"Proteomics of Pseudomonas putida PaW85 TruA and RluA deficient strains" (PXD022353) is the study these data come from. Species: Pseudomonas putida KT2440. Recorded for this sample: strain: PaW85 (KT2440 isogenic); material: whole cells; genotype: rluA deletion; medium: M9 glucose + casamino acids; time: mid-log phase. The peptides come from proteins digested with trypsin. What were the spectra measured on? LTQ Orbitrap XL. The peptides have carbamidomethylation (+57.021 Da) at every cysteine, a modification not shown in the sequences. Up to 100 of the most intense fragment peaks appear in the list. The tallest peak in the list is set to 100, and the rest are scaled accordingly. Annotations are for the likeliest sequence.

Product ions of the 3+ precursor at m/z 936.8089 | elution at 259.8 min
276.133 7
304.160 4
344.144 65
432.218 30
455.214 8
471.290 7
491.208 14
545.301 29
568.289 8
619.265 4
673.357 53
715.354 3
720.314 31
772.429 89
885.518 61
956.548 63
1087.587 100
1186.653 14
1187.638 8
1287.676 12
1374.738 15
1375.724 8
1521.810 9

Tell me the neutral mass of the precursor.
2807.405 Da = 3 × (m/z − 1.00728).

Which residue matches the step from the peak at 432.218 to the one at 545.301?
The residue matching the gap of 113.083 is leucine or isoleucine (L/I), residue mass 113.084.

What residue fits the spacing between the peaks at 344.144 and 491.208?
Observed difference: 147.064. Matching residue: phenylalanine (F). Residue mass: 147.068.

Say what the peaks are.
1087.59 = y9, 772.43 = y6, 344.14 = b3, 956.55 = y8, 885.52 = y7, 673.36 = y5, 720.31 = b6, 432.22 = y3, 545.30 = y4, 1374.74 = y12, 1186.65 = y10, 491.21 = b4, 1521.81 = y13, 455.21 = PIDE internal, 276.13 = FQ internal, 304.16 = y2, 619.27 = b5

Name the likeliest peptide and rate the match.
1) DDLFQTPIDELFSTVMAIVQIQER - very high, 98%

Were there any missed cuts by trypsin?
Missed sites: 0.